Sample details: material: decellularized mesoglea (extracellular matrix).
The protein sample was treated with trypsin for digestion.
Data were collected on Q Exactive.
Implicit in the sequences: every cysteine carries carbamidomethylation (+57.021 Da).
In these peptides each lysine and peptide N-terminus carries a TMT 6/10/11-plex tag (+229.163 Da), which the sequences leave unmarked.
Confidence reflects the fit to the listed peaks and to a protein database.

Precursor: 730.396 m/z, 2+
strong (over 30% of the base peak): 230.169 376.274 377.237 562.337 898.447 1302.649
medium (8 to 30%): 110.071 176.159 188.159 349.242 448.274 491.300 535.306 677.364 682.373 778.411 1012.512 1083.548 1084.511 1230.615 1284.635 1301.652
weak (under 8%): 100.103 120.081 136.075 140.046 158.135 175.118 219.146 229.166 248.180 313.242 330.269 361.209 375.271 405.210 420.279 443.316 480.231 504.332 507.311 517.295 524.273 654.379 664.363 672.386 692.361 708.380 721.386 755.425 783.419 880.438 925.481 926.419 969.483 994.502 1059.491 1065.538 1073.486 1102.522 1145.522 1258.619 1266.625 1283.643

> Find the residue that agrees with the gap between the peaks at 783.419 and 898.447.
Gap of 115.028 observed, consistent with residue mass 115.027 for aspartate (D).

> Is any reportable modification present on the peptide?
No.

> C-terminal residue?
Lysine (K)

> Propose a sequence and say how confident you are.
FASFTDADK
Confidence: almost certain, 99%
Also possible: nothing close

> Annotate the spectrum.
120.081	Imm-F
230.169	whole tag
349.242	a1
376.274	y1
377.237	b1
420.279	a2
448.274	b2
491.300	y2
507.311	a3
517.295	b3-H2O
535.306	b3
562.337	y3
654.379	a4
664.363	b4-H2O
677.364	y4
682.373	b4
721.386	p-H2O^2
755.425	a5
778.411	y5
783.419	b5
880.438	b6-H2O
898.447	b6
925.481	y6
969.483	b7
994.502	y7-H2O
1012.512	y7
1065.538	y8-H2O
1083.548	y8
1084.511	b8

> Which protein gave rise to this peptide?
Trifunctional purine biosynthetic protein adenosine-3 (NEMVEDRAFT_v1g114087, A7SD96), residues 126 to 134.

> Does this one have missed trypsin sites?
Zero.

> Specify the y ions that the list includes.
y1, y2, y3, y4, y5, y6, y7 and y8.